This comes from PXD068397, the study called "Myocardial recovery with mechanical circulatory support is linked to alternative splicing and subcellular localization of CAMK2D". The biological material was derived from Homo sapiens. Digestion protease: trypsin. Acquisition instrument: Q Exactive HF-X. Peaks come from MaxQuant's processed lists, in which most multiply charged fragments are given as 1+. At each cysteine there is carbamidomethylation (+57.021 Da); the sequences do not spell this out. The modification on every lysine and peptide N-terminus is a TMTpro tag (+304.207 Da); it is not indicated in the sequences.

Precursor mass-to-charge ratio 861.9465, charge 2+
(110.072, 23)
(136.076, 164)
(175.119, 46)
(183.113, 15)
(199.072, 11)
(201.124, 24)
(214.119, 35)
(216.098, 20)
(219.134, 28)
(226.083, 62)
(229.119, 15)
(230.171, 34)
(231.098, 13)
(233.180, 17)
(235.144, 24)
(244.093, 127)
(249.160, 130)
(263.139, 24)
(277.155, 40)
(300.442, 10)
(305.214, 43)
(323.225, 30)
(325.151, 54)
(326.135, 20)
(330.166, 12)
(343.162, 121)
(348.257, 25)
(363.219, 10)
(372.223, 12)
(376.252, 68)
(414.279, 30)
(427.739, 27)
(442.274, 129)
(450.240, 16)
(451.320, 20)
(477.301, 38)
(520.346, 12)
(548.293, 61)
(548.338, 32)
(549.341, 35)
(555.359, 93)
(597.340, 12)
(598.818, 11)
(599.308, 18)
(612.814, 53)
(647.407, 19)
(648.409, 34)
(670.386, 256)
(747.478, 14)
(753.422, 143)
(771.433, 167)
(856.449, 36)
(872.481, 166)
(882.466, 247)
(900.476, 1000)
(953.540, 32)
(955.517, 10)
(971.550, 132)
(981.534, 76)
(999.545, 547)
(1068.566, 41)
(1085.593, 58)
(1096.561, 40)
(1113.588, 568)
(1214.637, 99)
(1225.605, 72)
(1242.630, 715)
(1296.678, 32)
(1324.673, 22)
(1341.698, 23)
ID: HLDTEVNEVYIS (99%)
Elemental formula: C70[13C]7H120N16[15N]2O26; Precursor error: -0.7 ppm; Explained intensity: 88%; Cleavages seen: 10 of 11; Precursor neutral mass: 1721.878 Da
Assigned peaks: 110.072 Imm-H, 136.076 Imm-Y, 201.124 y2-H2O, 214.119 int. VN, 216.098 int. NE-CO, 219.134 y2, 226.083 int. NE-H2O, 229.119 int. LD, 231.098 int. TE, 235.144 int. VY-CO, 244.093 int. NE, 249.160 int. YI-CO, 263.139 int. VY, 277.155 int. YI, 305.214 intact tag, 325.151 int. EVN-H2O, 330.166 int. LDT, 343.162 int. EVN, 414.279 a1, 442.274 b1, 548.293 b7-H2O++, 555.359 b2, 612.814 b8-H2O++, 670.386 b3, 753.422 b4-H2O, 771.433 b4, 872.481 a5, 882.466 b5-H2O, 900.476 b5, 971.550 a6, 981.534 b6-H2O, 999.545 b6, 1085.593 a7, 1096.561 b7-NH3, 1113.588 b7, 1214.637 a8, 1225.605 b8-NH3, 1242.630 b8, 1324.673 b9-NH3, 1341.698 b9